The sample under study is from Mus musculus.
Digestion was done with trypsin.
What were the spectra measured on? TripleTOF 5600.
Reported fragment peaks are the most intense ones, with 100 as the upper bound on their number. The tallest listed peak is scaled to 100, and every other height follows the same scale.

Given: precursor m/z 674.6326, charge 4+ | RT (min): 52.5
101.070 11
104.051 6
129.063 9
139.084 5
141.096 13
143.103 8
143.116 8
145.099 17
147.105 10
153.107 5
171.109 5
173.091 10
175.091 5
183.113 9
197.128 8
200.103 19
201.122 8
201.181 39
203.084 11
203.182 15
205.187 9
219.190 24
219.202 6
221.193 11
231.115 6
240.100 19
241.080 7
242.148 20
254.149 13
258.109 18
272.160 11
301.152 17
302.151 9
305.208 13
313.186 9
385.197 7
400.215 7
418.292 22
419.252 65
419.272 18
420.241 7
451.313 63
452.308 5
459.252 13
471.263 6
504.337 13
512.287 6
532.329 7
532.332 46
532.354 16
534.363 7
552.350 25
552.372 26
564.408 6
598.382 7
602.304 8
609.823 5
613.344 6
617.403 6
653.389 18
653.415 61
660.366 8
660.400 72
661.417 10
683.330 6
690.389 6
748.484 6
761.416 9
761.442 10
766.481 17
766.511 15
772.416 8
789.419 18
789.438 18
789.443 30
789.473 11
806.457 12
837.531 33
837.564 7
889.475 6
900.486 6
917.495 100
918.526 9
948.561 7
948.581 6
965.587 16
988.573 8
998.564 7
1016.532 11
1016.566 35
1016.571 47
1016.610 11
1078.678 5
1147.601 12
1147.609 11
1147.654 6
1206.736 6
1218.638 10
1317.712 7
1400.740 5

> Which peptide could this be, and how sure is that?
1) (itraq8)-NLQEQVMAVTAQIQALTTK(itraq8) (99%)

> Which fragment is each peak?
917.495 (b5), 660.400 (b3), 419.252 (b1), 451.313 (y1), 653.415 (y3), 532.332 (b2), 1016.566 (b6), 837.531 (y5), 789.443 (b4), 552.372 (y2), 242.148 (LQ internal), 200.103 (AQ internal), 258.109 (QE internal), 419.272 (y5^2), 301.152 (TAQ internal), 145.099 (TA-CO internal), 965.587 (y6), 766.511 (y4), 504.337 (a2), 254.149 (AVT-H2O internal), 203.084 (MA internal), 101.070 (immonium Q), 272.160 (AVT internal), 1147.609 (b7), 173.091 (TA internal), 761.442 (a4), 1218.638 (b8), 183.113 (VT-H2O internal), 302.151 (VMA internal), 313.186 (AQI internal), 201.122 (VT internal), 988.573 (a6), 772.416 (b4-NH3), 948.561 (y6-NH3), 998.564 (b6-H2O), 1317.712 (b9), 534.363 (y2-H2O), 1206.736 (y8), 231.115 (VM internal), 104.051 (immonium M), 900.486 (b5-NH3), 748.484 (y4-H2O), 1078.678 (y7), 1400.740 (b10-H2O), 175.091 (MA-CO internal)

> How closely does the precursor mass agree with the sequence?
Error -6.9 ppm vs. calculated m/z 674.6373.